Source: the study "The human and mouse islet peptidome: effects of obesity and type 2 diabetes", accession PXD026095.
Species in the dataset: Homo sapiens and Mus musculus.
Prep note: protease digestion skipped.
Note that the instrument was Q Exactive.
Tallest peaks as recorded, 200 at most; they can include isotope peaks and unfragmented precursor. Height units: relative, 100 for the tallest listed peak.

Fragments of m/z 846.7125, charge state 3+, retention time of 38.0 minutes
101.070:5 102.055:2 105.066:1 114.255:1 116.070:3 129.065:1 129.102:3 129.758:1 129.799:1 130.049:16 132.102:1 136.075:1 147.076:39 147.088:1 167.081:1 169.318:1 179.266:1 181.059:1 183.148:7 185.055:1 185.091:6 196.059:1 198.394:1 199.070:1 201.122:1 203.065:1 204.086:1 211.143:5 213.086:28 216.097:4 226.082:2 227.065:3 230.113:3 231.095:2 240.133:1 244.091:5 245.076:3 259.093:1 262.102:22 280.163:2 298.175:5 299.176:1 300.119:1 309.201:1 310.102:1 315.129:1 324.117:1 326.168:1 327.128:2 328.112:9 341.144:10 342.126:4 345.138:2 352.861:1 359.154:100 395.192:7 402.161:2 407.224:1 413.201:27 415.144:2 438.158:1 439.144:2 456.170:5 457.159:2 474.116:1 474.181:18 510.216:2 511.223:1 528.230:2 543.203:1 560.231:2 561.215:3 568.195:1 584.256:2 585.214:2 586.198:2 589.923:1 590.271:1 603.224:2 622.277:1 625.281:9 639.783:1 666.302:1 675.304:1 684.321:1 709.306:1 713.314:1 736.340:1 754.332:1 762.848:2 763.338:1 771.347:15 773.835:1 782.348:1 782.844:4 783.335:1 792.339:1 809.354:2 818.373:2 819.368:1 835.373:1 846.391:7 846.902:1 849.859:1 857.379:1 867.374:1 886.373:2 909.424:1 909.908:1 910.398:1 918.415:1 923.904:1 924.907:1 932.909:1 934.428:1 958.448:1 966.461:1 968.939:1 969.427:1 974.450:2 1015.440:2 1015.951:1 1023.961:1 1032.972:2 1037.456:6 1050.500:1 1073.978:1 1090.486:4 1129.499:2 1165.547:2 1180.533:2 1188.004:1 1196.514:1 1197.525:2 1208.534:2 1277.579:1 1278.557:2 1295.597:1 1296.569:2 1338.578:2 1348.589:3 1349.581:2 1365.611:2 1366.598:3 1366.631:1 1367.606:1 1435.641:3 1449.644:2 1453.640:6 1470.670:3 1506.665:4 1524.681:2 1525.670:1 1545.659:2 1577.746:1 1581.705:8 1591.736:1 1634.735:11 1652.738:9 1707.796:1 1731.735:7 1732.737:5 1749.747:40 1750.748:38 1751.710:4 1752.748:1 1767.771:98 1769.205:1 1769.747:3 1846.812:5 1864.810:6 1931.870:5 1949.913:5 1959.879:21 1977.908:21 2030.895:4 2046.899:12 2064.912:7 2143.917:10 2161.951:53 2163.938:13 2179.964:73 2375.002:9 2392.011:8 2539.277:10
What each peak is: y1 +Q 147.076, y2 +D 262.102, y3 +P 359.154, y5 +SD 561.215, y7 +PL 771.347, y8 +D 886.373, b2 +QD 244.091, b3 +T 345.138, b4 +E 474.181, b5 +E 603.224, b8 +KSR 974.450, b10 +SF 1208.534, b13 +SAS 1453.640, b14 +Q 1581.705, b15 +A 1652.738, b16 +D 1767.771, b17 +P 1864.810, b17^2+ 932.909, b18 +L 1977.908, b19^2+ +S 1032.972, b20 +D 2179.964, b20^2+ 1090.486, b22^2+ +PD 1196.514, y1-H2O 129.065, y1-NH3 130.049, y2-NH3 245.076, y3-H2O 341.144, y3-NH3 342.126, y5-H2O 543.203, b2-H2O 226.082, b2-NH3 227.065, b3-H2O 327.128, b3-NH3 328.112, b4-H2O 456.170, b4-NH3 457.159, b5-H2O 585.214, b5-NH3 586.198, b6-H2O 713.314, b11-H2O 1277.579, b11-NH3 1278.557, b11-NH3^2+ 639.783, b12-NH3^2+ 675.304, b13-H2O 1435.641, b14-H2O^2+ 782.348, b14-NH3^2+ 782.844, b15-H2O 1634.735, b16-H2O 1749.747, b17-H2O 1846.812, b17-H2O^2+ 923.904, b18-H2O 1959.879, b19-H2O^2+ 1023.961, b20-H2O 2161.951, b22-NH3 2375.002, b22-NH3^2+ 1188.004, a1 101.070, a2 216.097, a18 1949.913, internal PL-CO 183.148, internal SD-H2O 185.055, internal DP-CO 185.091, internal LS 201.122, internal SD 203.065, internal PL 211.143, internal DP 213.086, internal TE 231.095, internal EE 259.093, internal PLS-H2O 280.163, internal PLS 298.175, internal SDP 300.119, internal QAD 315.129, internal DPL 326.168, internal SQAD 402.161, internal DPLS 413.201, internal SDPD 415.144, internal PLSDPD 625.281, imm(E) 102.055, internal PLS isotope 299.176, b16-H2O isotope 1750.748
Best match: QDTEEKSRSFSASQADPLSDPDQ (very strong)
Calculated monoisotopic mass: 2537.1154 Da | Precursor error: +0.1 ppm | Share of listed intensity explained: 78% | Cleavages seen: 16 of 22 | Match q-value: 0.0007 | Protein: Pro-glucagon (GCG, P01275)